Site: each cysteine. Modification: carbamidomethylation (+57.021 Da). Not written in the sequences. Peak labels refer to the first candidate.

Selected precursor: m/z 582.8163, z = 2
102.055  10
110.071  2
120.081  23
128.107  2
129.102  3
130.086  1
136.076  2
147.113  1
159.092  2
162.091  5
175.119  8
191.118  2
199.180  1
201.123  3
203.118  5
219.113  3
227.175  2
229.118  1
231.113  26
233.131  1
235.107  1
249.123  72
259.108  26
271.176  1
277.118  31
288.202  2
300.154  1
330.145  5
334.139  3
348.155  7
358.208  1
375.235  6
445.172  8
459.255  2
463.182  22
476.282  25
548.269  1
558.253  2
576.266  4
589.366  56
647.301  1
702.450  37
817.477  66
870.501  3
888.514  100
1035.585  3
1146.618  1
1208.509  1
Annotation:
* 175.119 = y1 +R
* 288.202 = y2 +I
* 375.235 = y3 +S
* 476.282 = y4 +T
* 589.366 = y5 +I
* 702.450 = y6 +I
* 817.477 = y7 +D
* 888.514 = y8 +A
* 1035.585 = y9 +F
* 277.118 = b2 +(+42.01)-SF
* 348.155 = b3 +A
* 463.182 = b4 +D
* 576.266 = b5 +I
* 271.176 = y2-NH3
* 358.208 = y3-NH3
* 459.255 = y4-NH3
* 870.501 = y8-H2O
* 259.108 = b2-H2O
* 330.145 = b3-H2O
* 445.172 = b4-H2O
* 558.253 = b5-H2O
* 102.055 = a1
* 249.123 = a2
* 548.269 = a5
* 191.118 = FA-CO internal
* 199.180 = II-CO internal
* 201.123 = SI internal
* 219.113 = FA internal
* 227.175 = II internal
* 229.118 = DI internal
* 300.154 = ADI internal
* 334.139 = FAD internal
* 120.081 = imm(F)
Possible identities: {"(+42.01)-SFADIITSIR": 0.80, "none of these": 0.20}
Observed mass: 1163.618 Da

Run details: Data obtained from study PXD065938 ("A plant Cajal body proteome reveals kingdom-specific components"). Species sampled: Nicotiana benthamiana. Experimental condition: material: leaf nuclear fractions and isolated Cajal bodies; extract: fluorescence-activated sorted nuclei and particles, crosslink reversed; method: label-free, Orbitrap Exploris 480, top20 HCD; pooled peak list. Proteins were subjected to digestion with trypsin. The software merged each recognised isotope cluster into one peak at charge 1.